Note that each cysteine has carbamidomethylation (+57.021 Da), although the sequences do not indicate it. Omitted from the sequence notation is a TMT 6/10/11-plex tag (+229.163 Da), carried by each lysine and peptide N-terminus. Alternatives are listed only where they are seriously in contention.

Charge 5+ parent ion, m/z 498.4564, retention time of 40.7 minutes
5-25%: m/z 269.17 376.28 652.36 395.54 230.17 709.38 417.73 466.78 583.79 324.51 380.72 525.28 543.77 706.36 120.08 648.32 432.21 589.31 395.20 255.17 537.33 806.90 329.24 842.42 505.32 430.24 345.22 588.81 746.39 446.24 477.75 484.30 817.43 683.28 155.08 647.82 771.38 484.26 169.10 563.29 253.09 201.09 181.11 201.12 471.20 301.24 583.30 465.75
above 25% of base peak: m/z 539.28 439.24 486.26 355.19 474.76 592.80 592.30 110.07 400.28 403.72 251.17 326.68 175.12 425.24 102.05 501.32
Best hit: VAHDGPAAEVEPDHAFDGLRR [secure, 99%]
Chemical formula: C105[13C]4H167N32[15N]O34; Calculated mass: 2487.2458 Da; Error: -0.1 ppm; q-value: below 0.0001; From protein: Plectin (PYGM, A0ABI7VTX6); Protein positions: 3017-3037; Species: Felis catus; Neutral mass: 2487.246 Da; Stretches of unproven order: A15-D17, G18-R20
Ions assigned: y_1 +R (175.12), y_4 +GLR (501.32), y_4++ (251.17), y_7++ +AFD (417.73), y_8++ +H (486.26), y_8+++ (324.51), y_9++ +D (543.77), y_10++ +P (592.30), y_10+++ (395.20), y_12++ +VE (706.36), b_1 +V (329.24), b_2 +A (400.28), b_3 +H (537.33), b_3++ (269.17), b_4 +D (652.36), b_4++ (326.68), b_5 +G (709.38), b_5++ (355.19), b_6++ +P (403.72), b_7++ +A (439.24), b_8++ +A (474.76), b_9++ +E (539.28), b_10++ +V (588.81), y_4-NH3 (484.30), y_6-NH3 (746.39), y_7-NH3 (817.43), y_8-NH3++ (477.75), y_10-H2O++ (583.30), y_10-NH3++ (583.79), y_11-H2O++ (647.82), b_7-H2O++ (430.24), b_8-H2O++ (465.75), a_1 (301.24), internal-GP (155.08), internal-PA (169.10), internal-AE (201.09), internal-HD (253.09), internal-DHAF (471.20), internal-PDHAFD (683.28), Imm-E (102.05), Imm-H (110.07), Imm-F (120.08), whole tag (230.17), b_10++ isotope (589.31), y_10++ isotope (592.80)

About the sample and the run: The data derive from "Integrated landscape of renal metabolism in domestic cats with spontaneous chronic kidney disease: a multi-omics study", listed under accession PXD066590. The sample comes from Felis catus. Conditions of this sample: material: kidney medulla. The peptides result from digestion with trypsin. MS used: Orbitrap Fusion Lumos.